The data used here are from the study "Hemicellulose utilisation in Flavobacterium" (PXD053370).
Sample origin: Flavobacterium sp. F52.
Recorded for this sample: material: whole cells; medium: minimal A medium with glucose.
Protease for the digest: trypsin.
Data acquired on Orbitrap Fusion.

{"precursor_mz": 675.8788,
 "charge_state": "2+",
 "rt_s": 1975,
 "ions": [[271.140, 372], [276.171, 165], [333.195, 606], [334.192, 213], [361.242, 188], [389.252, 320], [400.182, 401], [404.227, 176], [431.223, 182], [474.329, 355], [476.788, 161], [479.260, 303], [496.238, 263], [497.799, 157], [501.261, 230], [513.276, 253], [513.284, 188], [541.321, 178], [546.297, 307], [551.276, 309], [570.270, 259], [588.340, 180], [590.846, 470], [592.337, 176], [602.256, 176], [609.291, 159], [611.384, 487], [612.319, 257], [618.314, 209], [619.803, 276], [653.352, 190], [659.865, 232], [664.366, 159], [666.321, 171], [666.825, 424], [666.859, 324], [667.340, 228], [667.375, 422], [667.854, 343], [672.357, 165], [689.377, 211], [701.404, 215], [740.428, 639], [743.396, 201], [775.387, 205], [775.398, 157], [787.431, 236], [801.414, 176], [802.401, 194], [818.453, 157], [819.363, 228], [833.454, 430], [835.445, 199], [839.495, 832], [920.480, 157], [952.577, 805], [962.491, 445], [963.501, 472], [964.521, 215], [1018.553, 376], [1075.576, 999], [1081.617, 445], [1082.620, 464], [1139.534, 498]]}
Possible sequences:
1) KFIESISNVWK (low)
2) KFIESLSNVWK (low)
Mass alone cannot separate the I and L versions.
Matched peaks (best match): 276.171 b2 | 333.195 y2 | 389.252 b3 | 501.261 b4-NH3 | 546.297 y4 | 666.859 parent-H2O 2+ | 787.431 b7-H2O | 833.454 y7 | 962.491 y8 | 963.501 y8 M+1 | 1018.553 b9 | 1075.576 y9